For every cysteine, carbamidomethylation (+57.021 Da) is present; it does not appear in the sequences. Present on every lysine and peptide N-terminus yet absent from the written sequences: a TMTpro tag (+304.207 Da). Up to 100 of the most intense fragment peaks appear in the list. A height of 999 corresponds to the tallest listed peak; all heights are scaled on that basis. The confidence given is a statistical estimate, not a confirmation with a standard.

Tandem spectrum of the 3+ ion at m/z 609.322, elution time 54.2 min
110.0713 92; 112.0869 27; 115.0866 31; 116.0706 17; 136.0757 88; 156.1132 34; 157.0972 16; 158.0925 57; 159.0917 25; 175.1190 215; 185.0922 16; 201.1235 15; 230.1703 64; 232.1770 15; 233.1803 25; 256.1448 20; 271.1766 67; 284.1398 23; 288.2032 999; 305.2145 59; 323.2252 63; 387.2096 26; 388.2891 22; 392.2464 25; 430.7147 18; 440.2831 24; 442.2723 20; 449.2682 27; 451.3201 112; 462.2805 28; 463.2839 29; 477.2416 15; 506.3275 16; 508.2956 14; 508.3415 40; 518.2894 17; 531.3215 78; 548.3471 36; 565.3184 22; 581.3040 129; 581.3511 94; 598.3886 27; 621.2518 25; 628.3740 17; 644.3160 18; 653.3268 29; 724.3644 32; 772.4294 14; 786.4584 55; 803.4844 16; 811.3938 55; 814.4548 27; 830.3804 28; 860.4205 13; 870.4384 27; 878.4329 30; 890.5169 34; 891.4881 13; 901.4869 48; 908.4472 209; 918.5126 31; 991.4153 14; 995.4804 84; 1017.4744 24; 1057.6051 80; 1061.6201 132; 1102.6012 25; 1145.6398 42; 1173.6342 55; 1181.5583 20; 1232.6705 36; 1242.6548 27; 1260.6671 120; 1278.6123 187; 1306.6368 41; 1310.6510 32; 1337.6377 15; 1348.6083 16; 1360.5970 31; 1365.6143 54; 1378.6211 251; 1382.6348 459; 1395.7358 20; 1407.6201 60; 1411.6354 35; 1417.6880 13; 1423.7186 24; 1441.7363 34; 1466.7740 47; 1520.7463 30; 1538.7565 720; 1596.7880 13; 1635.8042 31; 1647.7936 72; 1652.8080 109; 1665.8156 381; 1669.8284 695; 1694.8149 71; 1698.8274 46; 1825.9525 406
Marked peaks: 175.1190: y1, 288.2032: y2, 653.3268: y5, 724.3644: y6, 811.3938: y7, 908.4472: y8, 995.4804: y9, 1181.5583: y10, 1278.6123: y11, 392.2464: b1, 548.3471: b2, 918.5126: b5, 1102.6012: b7, 1173.6342: b8, 1260.6671: b9, 1423.7186: b10, 1538.7565: b11, 158.0925: y1-NH3, 271.1766: y2-NH3, 1417.6880: y12-NH3, 531.3215: b2-NH3, 628.3740: b3-NH3, 814.4548: b4-NH3, 901.4869: b5-NH3, 1242.6548: b9-H2O, 1520.7463: b11-H2O, 890.5169: a5, 1145.6398: a8, 1232.6705: a9, 1395.7358: a10, 1825.9525: prec, 157.0972: internal-SP-CO, 185.0922: internal-SP, 256.1448: internal-PW-CO, 284.1398: internal-PW, 621.2518: internal-PSASYD, 112.0869: R-NH3 immonium, 136.0757: Y immonium, 159.0917: W immonium, 305.2145: whole tag
Candidate: SRPWSPSASYDLR 99%
Molecular formula: C75[13C]7H125N21[15N]2O24
Theoretical neutral mass: 1824.9443 Da
Intensity explained: 50%
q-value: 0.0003
Source protein: Anion exchange protein 3 (Slc4a3, P23348)
Protein positions: 220-232
Organism: Rattus norvegicus
Observed mass: 1824.944 Da
Order taken from the database: none

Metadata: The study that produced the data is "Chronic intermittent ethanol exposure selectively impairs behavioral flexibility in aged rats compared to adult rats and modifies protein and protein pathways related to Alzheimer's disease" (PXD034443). Sampled organism(s): Rattus norvegicus. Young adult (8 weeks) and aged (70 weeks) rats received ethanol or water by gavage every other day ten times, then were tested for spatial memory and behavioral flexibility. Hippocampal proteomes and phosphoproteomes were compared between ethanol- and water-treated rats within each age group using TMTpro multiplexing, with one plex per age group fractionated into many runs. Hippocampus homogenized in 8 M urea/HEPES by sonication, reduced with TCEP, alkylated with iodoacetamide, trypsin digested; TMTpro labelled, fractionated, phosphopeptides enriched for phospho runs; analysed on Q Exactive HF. Sample details: material: hippocampus; time: young adult (8 weeks old at start); tmt mix: ethanol gavage and water gavage rats; fraction: 4. Proteins were digested with trypsin. MS/MS acquired on Q Exactive HF.